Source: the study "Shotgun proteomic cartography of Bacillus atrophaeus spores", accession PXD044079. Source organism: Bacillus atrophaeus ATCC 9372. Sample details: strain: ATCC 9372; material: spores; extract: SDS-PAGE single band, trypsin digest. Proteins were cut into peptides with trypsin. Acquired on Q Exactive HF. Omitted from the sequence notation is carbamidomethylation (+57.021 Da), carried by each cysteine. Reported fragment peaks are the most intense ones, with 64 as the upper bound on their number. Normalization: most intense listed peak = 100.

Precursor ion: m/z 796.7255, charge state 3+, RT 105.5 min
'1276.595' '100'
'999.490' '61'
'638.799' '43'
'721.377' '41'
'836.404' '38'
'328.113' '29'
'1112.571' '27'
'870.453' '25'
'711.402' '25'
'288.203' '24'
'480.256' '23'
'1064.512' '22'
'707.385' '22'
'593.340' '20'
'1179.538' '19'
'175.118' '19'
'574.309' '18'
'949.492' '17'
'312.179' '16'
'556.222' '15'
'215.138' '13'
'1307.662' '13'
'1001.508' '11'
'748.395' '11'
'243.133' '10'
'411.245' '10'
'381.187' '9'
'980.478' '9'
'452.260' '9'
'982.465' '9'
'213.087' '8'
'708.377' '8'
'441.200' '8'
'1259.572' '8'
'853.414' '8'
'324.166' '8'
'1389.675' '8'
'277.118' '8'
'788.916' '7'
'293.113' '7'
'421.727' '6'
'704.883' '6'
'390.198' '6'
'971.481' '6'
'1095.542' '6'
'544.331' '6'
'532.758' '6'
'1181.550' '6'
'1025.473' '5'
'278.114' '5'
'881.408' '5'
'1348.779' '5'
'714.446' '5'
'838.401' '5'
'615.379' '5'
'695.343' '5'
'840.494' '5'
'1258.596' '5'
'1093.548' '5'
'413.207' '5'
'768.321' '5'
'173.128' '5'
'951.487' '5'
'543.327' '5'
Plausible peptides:
* GVSHVINYELPDDLDFYVHR [0.99]
Monoisotopic mass: 2387.1546 Da; Matched intensity: 76%; Bonds covered: 16 of 19; Measured neutral mass: 2387.155 Da
Assignments: y1 at 175.118 | y2 at 312.179 | y3 at 411.245 | y4 at 574.309 | y5 at 721.377 | y6 at 836.404 | y7 at 949.492 | y8 at 1064.512 | y8++ at 532.758 | y9 at 1179.538 | y10 at 1276.595 | y10++ at 638.799 | y11 at 1389.675 | y11++ at 695.343 | b4 at 381.187 | b5 at 480.256 | b6 at 593.340 | b7 at 707.385 | b8 at 870.453 | b9 at 999.490 | b10 at 1112.571 | y10-H2O at 1258.596 | y10-NH3 at 1259.572 | b8-NH3 at 853.414 | b9-NH3 at 982.465 | b10-NH3 at 1095.542 | a5 at 452.260 | int PD at 213.087 | int EL-CO at 215.138 | int EL at 243.133 | int NY at 278.114 | int YE at 293.113 | int VSH at 324.166 | int PDD at 328.113 | int LPDD at 441.200 | int PDDLD at 556.222